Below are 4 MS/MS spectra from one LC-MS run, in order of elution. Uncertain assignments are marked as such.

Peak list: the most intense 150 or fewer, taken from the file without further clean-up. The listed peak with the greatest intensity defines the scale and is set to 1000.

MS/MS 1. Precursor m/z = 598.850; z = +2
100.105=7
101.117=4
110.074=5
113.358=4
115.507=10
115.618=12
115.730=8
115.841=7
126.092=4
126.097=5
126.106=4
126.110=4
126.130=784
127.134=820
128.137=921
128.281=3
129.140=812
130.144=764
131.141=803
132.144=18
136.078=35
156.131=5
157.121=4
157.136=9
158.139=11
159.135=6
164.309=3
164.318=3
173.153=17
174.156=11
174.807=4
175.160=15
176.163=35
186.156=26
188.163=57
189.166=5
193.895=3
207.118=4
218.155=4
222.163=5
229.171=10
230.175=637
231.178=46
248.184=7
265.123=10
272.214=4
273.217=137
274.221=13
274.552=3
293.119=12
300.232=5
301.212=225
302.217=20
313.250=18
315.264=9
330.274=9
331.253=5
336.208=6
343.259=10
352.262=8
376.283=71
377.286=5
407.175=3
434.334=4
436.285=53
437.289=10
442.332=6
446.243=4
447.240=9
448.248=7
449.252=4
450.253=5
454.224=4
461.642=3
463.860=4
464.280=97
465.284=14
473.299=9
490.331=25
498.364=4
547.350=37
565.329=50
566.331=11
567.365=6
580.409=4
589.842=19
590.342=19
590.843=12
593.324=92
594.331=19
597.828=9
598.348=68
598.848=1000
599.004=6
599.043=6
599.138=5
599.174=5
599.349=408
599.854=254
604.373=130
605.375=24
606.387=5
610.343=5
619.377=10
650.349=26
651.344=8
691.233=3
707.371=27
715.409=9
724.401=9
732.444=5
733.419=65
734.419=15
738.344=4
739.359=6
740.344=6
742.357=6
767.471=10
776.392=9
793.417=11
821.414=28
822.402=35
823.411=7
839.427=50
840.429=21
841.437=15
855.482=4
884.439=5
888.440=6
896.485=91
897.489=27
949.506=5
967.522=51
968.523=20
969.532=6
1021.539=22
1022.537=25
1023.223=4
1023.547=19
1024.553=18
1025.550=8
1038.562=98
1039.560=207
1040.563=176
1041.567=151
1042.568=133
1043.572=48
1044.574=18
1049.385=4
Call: (+229.16)-AYEGGNK(+229.16) - probable, 90%
Calculated mass: 1195.6603 Da; Backbone bonds with an ion: 6 of 6; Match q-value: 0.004; Observed mass: 1195.685 Da
Annotated peaks:
y1 376.283
y2 490.331
y3 547.350
y4 604.373
y5 733.419
y6 896.485
b1 301.212
b2 464.280
b3 593.324
b4 650.349
b5 707.371
b6 821.414
y2-17 473.299
y5-18 715.409
a1 273.217
a2 436.285
a3 565.329
a6 793.417
p-18(2+) 589.842
p(2+) 598.848
imm. Y 136.078
cleaved tag 230.175
reporter 126.130
reporter 127.134
reporter 128.137
reporter 129.140
reporter 130.144
reporter 131.141
reporter iso1 132.144
cleaved tag iso1 231.178
a1 iso1 274.221
b1 iso1 302.217
y1 iso1 377.286
a2 iso1 437.289
b2 iso1 465.284
a3 iso1 566.331
p-18(2+) iso1 590.342
p-18(2+) iso2 590.843
b3 iso1 594.331
y4 iso1 605.375
y5 iso1 734.419
y6 iso1 897.489

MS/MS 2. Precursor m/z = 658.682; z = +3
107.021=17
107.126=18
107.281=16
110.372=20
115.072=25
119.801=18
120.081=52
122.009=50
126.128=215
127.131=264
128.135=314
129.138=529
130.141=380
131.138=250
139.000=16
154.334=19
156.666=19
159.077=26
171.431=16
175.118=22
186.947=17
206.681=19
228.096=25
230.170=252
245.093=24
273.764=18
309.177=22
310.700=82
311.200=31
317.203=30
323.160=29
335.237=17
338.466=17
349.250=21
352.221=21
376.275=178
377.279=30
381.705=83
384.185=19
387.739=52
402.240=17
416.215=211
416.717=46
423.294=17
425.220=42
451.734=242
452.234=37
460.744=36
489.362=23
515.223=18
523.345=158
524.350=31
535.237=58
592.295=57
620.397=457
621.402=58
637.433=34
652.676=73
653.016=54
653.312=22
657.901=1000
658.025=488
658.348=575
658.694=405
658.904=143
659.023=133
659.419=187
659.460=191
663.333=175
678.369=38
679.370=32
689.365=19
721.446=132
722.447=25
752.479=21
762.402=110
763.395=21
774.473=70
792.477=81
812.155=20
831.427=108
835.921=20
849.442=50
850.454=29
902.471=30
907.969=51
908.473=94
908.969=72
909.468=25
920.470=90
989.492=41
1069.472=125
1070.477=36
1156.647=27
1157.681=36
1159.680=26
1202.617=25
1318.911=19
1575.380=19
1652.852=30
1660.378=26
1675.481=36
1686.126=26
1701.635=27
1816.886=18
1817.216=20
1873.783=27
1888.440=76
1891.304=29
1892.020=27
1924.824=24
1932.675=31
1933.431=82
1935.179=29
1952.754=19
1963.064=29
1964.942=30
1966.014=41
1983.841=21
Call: [+229.1629]-SMGSAVSAC[+45.9877]LATPFK[+229.1629] - probable, 90%
Observed mass: 1973.024 Da
Annotated peaks:
y1 376.275
y2 523.345
y3 620.397
y3(2+) 310.700
y4 721.446
y5 792.477
b1 317.203
b4 592.295
b5 663.333
b6 762.402
b7 849.442
b8 920.470
b9 1069.472
y4-18(2+) 352.221
y5-18 774.473
y5-18(2+) 387.739
b7-18 831.427
b8-18 902.471
p-18(3+) 652.676
internal SA 159.077
imm. F 120.081
cleaved tag 230.170
reporter 126.128
reporter 127.131
reporter 128.135
reporter 129.138
reporter 130.141
reporter 131.138
y3(2+) iso1 311.200
y1 iso1 377.279
y2 iso1 524.350
y3 iso1 621.402
p-18(3+) iso1 653.016
y4 iso1 722.447
b9 iso1 1070.477

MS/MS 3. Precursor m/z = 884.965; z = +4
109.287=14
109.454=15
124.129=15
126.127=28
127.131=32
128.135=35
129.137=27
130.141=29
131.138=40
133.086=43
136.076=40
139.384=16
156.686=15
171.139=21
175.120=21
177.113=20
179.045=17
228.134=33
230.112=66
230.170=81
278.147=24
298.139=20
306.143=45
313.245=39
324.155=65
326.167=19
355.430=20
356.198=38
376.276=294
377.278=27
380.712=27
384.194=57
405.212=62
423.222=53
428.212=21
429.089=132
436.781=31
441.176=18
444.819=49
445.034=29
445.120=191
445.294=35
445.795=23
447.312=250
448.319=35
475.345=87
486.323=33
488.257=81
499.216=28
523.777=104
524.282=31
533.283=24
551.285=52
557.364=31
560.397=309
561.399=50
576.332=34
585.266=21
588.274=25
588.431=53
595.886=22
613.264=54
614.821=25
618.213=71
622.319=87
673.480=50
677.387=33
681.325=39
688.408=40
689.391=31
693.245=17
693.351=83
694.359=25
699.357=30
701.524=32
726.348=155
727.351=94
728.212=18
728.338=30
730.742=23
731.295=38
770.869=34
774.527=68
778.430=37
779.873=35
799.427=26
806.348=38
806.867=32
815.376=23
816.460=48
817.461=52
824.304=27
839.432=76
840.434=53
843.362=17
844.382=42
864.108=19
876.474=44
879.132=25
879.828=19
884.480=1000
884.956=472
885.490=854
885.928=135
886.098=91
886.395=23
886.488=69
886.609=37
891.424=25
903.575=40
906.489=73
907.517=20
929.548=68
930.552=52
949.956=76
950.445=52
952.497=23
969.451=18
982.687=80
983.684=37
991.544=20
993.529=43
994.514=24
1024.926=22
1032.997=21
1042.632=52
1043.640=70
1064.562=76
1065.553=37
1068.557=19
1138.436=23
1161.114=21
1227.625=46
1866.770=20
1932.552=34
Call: (+229.16)-AGFATTQSAYDESASTVFAALSDLETILAK(+229.16) - probable, 90%
Calculated mass: 3535.8340 Da; Backbone bonds with an ion: 13 of 29; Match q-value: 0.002; Observed mass: 3535.831 Da
Annotated peaks:
y1 376.276
y2 447.312
y3 560.397
y4 673.480
y5 774.527
y6 903.575
b4 576.332
b5 677.387
b6 778.430
b7 906.489
b8 993.529
b9 1064.562
b10 1227.625
imm. Y 136.076
cleaved tag 230.170
reporter 126.127
reporter 127.131
reporter 128.135
reporter 129.137
reporter 130.141
reporter 131.138
y1 iso1 377.278
y2 iso1 448.319
y3 iso1 561.399

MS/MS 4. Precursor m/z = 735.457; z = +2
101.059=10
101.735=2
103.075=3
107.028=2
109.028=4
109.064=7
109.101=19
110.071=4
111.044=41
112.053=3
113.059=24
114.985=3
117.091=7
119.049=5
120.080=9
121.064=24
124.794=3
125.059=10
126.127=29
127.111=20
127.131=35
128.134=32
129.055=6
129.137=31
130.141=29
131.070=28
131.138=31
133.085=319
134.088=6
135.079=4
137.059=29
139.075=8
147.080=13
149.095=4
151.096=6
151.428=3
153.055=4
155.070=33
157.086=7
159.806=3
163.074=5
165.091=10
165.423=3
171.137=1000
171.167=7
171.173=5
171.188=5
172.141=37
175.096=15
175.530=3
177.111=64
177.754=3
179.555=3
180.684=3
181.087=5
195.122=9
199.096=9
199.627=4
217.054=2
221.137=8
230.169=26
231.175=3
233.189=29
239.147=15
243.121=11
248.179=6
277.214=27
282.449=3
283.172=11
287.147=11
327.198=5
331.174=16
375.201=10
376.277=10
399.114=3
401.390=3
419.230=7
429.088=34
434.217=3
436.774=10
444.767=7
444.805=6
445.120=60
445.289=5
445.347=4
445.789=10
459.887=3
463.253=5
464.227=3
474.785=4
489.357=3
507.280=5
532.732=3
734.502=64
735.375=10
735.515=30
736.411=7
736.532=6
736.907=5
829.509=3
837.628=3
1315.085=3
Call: no reliable match
Observed mass: 1468.899 Da

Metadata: The protease used was trypsin. Acquired with HCD fragmentation.